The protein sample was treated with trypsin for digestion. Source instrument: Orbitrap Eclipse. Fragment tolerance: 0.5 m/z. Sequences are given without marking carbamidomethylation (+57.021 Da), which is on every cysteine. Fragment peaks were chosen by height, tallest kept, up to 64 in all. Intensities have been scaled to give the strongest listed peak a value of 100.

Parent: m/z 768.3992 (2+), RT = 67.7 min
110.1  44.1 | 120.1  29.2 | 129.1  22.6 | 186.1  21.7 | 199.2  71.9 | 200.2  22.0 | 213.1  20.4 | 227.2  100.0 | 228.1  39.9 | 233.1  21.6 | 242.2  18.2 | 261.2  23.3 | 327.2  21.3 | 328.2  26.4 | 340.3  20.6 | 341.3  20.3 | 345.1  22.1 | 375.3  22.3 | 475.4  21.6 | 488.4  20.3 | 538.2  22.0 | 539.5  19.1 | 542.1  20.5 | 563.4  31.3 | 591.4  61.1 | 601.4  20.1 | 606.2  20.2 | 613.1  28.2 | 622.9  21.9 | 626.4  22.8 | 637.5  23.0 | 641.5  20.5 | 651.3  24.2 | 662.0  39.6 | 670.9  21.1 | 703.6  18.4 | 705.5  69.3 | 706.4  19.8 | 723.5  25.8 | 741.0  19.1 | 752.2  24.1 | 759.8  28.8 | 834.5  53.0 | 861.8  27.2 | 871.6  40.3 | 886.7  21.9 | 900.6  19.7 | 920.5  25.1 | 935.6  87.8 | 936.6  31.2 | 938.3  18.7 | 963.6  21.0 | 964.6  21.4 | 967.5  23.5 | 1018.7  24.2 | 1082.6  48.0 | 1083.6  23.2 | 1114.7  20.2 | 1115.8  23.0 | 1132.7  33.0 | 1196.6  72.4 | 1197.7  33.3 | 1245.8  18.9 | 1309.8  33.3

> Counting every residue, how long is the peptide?
Peptide length = 13 residues.

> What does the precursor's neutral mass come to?
Result 1534.784 Da; calc: (m/z − 1.00728) × 2.

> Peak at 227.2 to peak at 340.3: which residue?
Delta = 113.1; match: leucine or isoleucine (L/I) (residue mass 113.1).

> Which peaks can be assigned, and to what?
ion	m/z
y5	591.4
y6	705.5
y7	834.5
y8	935.6
y9	1082.6
y9²⁺	542.1
y10	1196.6
y11	1309.8
b2	227.2
b3	340.3
b5	601.4
a2	199.2
p-H2O²⁺	759.8
immonium F	120.1
y6 isotope	706.4
y8 isotope	936.6
y9 isotope	1083.6
y10 isotope	1197.7

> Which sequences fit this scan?
- LIINFTENPAM[Oxidation]TR	99%

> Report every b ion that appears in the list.
b2, b3 and b5.